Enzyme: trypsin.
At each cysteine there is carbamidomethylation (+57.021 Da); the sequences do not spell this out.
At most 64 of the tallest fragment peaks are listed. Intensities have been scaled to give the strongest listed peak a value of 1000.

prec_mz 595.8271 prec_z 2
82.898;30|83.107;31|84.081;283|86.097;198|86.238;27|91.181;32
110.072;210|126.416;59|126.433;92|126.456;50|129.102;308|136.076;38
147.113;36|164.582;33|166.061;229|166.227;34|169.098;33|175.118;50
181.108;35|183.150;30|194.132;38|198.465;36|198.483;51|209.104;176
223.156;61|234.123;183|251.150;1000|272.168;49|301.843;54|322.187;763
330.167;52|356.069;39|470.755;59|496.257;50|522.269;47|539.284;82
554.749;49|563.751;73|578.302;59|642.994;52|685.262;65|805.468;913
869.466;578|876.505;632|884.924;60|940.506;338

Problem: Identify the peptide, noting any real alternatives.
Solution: LHAPIHSIM[+15.9949]R
Assignment confidence: 0.99

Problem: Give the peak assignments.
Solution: 175.118: y1 | 522.269: y4 | 330.167: y5^2 | 869.466: y7 | 940.506: y8 | 470.755: y8^2 | 539.284: y9^2 | 251.150: b2 | 322.187: b3 | 805.468: y7-CH4SO | 876.505: y8-CH4SO | 223.156: a2 | 169.098: int(AP) | 181.108: int(HA-CO) | 209.104: int(HA) | 86.097: imm L/I | 110.072: imm H

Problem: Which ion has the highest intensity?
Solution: Ion b2 is the peak at m/z 251.150: the first 2 residues (LH), charge 1+.

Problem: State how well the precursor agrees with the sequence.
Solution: Against the calculated m/z of 595.8268, the error is +0.5 ppm.

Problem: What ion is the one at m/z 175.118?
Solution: Ion: y1. m/z: 175.118. Corresponds to the last residue (R), charge 1+.